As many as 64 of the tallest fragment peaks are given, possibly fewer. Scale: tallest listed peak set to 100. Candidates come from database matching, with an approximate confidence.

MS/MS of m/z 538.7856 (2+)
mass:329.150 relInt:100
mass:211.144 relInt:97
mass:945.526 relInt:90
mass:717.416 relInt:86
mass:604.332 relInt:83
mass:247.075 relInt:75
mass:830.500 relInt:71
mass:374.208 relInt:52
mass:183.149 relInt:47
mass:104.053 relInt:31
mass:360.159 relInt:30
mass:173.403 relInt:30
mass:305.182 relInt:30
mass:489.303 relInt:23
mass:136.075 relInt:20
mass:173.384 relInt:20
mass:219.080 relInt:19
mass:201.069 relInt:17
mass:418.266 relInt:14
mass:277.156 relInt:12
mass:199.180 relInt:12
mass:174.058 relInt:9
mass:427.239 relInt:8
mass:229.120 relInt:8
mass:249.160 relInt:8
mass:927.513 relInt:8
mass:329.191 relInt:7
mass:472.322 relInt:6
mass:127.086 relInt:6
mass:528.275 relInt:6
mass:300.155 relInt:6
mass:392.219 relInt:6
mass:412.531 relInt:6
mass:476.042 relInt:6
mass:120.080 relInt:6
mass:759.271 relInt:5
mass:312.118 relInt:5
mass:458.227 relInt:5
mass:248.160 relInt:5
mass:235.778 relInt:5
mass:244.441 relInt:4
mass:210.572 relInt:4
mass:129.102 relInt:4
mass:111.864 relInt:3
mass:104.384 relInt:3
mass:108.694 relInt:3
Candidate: MDLLDAIGTK
Estimated probability: 0.99
Formula: C46H81N11O16S
Calculated mass: 1075.5583 Da
Share of listed intensity explained: 53%
Backbone bonds with an ion: 8 of 9
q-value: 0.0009
Source protein: Arsenical pump-driving ATPase (arsA2, A0A0D8FV08)
Protein positions: 6-15
Peptide ends: one end was not made by the enzyme
Order not shown by the fragments: T9-K10
Ion assignments:
m/z 945.526: y9
m/z 717.416: y7
m/z 604.332: y6
m/z 247.075: b2
m/z 830.500: y8
m/z 104.053: imm M
m/z 360.159: b3
m/z 305.182: y3
m/z 489.303: y5
m/z 219.080: a2
m/z 418.266: y4
m/z 229.120: internal-DL
m/z 927.513: y9-H2O
m/z 300.155: internal-LDA
m/z 248.160: y2
m/z 129.102: y1-H2O

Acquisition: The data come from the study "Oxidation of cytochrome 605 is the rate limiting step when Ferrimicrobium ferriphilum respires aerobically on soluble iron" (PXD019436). The origin of the sample is Ferrimicrobium acidiphilum DSM 19497. The proteins had been digested by trypsin. Instrument: Orbitrap Fusion (fragmentation by HCD).